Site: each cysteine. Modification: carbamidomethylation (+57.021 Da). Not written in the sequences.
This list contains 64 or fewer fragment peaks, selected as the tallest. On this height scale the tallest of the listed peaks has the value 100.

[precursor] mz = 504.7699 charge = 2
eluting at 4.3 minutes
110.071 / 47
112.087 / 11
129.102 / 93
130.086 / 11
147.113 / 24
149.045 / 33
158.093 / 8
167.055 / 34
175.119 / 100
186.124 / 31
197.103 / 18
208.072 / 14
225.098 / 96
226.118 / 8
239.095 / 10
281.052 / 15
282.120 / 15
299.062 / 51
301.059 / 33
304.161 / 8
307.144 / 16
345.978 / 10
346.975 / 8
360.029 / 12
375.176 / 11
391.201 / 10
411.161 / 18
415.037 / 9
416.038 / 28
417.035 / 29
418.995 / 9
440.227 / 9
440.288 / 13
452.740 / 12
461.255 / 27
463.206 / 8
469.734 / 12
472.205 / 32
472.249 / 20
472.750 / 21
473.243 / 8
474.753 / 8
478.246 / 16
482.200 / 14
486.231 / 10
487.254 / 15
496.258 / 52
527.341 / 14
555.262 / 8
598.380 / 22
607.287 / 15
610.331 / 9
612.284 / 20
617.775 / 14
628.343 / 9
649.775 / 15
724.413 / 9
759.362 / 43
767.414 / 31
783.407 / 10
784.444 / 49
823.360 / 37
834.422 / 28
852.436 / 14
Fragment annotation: 110.07 (H immonium), 112.09 (R-NH3 immonium), 158.09 (y1-NH3), 175.12 (y1), 197.10 (a2), 225.10 (b2), 282.12 (b3), 411.16 (b4), 452.74 (y8-NH3++), 461.26 (y8++), 482.20 (b5), 496.26 (prec-NH3++), 527.34 (y4), 598.38 (y5), 767.41 (y7-NH3), 784.44 (y7), 834.42 (b8)
Likeliest peptide: SHGEAPVRR (99%)
Elemental formula: C41H69N17O13
Theoretical neutral mass: 1007.5261 Da
Backbone bonds with an ion: 6 of 8
From protein: Succinate dehydrogenase flavoprotein subunit (C0Q91_20825, D6B3C1)
Protein's organism: Streptomyces albidoflavus

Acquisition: The protease used was trypsin. The fragmentation method was HCD, and the measurements were made on Orbitrap Exploris 480.